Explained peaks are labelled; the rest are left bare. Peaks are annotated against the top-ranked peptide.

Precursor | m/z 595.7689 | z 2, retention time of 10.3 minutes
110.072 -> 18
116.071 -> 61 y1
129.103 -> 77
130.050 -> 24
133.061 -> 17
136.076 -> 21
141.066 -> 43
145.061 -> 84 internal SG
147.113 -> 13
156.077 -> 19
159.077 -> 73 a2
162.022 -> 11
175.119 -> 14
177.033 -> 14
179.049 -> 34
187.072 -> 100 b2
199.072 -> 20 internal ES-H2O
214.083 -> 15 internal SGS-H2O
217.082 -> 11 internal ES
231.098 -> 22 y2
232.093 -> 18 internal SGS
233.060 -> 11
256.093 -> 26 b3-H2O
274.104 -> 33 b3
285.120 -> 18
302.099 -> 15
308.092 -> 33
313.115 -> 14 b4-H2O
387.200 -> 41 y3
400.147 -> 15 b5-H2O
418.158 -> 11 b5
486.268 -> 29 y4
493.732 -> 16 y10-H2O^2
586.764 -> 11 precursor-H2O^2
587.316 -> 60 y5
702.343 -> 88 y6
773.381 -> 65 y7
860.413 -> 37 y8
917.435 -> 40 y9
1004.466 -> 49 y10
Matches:
- GESGSADTVRDP (prob. 99%)
Monoisotopic mass: 1189.5211 Da | Precursor mass error: +1.8 ppm | Matched intensity: 71% | Bond coverage: 10 of 11 | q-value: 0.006 | Observed mass: 1189.523 Da | Residues whose order the peaks leave open: G1-E2

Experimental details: Source species: Mus musculus. Sample conditions: material: liver; strain: C57BL/KS; genotype: Lepr db/+; health: lean control; time: age 15 weeks. These peptides were analyzed without prior protease digestion. Fragmentation used: HCD.